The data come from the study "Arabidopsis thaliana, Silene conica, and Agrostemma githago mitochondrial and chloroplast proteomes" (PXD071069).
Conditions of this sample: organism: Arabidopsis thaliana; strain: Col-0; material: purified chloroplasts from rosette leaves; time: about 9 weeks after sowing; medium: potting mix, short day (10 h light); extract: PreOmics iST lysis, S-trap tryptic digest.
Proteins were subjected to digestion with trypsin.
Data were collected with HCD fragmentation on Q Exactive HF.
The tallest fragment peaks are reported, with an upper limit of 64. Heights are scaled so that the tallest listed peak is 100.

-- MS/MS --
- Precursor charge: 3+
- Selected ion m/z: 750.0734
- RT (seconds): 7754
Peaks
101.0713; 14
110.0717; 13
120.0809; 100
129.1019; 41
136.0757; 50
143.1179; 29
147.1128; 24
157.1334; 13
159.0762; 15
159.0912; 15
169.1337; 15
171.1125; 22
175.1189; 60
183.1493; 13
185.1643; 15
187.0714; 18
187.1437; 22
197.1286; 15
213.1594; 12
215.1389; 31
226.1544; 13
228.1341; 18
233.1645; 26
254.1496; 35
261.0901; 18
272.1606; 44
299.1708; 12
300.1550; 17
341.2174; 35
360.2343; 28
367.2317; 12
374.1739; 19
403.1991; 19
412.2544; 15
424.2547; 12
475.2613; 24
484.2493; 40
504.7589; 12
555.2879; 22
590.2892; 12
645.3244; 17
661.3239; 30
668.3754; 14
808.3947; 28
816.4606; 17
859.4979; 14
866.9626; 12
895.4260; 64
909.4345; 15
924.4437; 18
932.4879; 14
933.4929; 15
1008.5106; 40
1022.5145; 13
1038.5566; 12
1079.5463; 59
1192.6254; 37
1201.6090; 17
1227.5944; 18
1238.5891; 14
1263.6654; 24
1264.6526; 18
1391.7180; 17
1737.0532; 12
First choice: IGTLMELVQALALSFADDGKR
Assignment confidence: secure, 99%
Theoretical neutral mass: 2247.1933 Da; Error: +2.3 ppm; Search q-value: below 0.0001; Source protein: Adenylate kinase 5, chloroplastic (At5g35170, Q8VYL1); Protein positions: 360-380
Matched peaks: 120.0809 F immonium | 895.4260 y(8) | 175.1189 y(1) | 1079.5463 y(10) | 272.1606 b(3) | 1008.5106 y(9) | 1192.6254 y(11) | 341.2174 internal-LVQ | 254.1496 b(3)-H2O | 215.1389 internal-TL | 661.3239 y(6) | 143.1179 a(2) | 360.2343 y(3) | 808.3947 y(7) | 1263.6654 y(12) | 475.2613 y(4) | 171.1125 b(2) | 187.1437 internal-TL-CO | 374.1739 internal-LME | 403.1991 internal-GTLM | 187.0714 internal-AD | 228.1341 internal-VQ | 261.0901 internal-ME | 1391.7180 y(13) | 645.3244 b(6) | 197.1286 internal-TL-H2O | 412.2544 internal-LVQA | 159.0762 internal-GT | 185.1643 internal-LV-CO | 932.4879 y(17)^2 | 101.0713 Q immonium | 1038.5566 b(10)-H2O | 866.9626 y(16)^2 | 590.2892 y(5) | 367.2317 b(4)-H2O | 213.1594 internal-LV | 504.7589 y(9)^2 | 299.1708 internal-VQA